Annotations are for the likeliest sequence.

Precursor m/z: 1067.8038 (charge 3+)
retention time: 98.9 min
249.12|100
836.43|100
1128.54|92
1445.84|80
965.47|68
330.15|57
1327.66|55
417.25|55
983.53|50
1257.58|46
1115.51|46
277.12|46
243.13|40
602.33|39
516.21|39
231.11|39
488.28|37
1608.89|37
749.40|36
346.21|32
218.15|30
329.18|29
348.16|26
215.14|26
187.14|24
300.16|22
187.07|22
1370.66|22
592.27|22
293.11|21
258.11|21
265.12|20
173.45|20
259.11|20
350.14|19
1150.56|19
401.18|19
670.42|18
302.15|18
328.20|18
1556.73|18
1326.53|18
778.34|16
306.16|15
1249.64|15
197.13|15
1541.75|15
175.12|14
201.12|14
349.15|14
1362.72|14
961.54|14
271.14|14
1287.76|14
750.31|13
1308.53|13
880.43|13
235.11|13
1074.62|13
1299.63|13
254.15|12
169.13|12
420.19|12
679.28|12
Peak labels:
internal-PV-CO	169.13
internal-AD	187.07
internal-PV	197.13
y2-NH3+	201.12
internal-EL-CO	215.14
y2+	218.15
internal-YA	235.11
internal-EL	243.13
a2+	249.12
internal-GPV	254.15
internal-AAD	258.11
b2-H2O+	259.11
internal-YT	265.12
internal-AAQ	271.14
b2+	277.12
internal-EY	293.11
internal-GEL	300.16
y3-H2O+	328.20
y3-NH3+	329.18
b3-H2O+	330.15
y3+	346.21
b3+	348.16
internal-SFN	349.15
internal-ADY	350.14
b4-H2O+	401.18
y4+	417.25
internal-SFNA	420.19
y5+	488.28
b5-H2O+	516.21
y6+	602.33
b6-H2O+	679.28
y7+	749.40
b7-H2O+	750.31
y8+	836.43
y9+	965.47
y10+	1128.54
y11+	1257.58
y12+	1370.66
y14+	1556.73
Putative peptide: EFAADYAYTM[Carbamidomethyl]DGGPVGELEYESFNAAQAK, 20% or EFAADYAYTMD[Carbamidomethyl]GGPVGELEYESFNAAQAK, 5% or something unlisted, 75%
Too few site-determining ions to place the modification firmly.

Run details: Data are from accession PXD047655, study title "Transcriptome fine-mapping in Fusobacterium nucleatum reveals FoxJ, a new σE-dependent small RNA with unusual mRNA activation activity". Sample source (organism): Fusobacterium nucleatum subsp. nucleatum ATCC 23726. Sample conditions: strain: ATCC 23726; material: cells; genome: NZ_CP028109.1. Proteins were digested with trypsin. Instrument used: Orbitrap Fusion. Fragmentation used: HCD.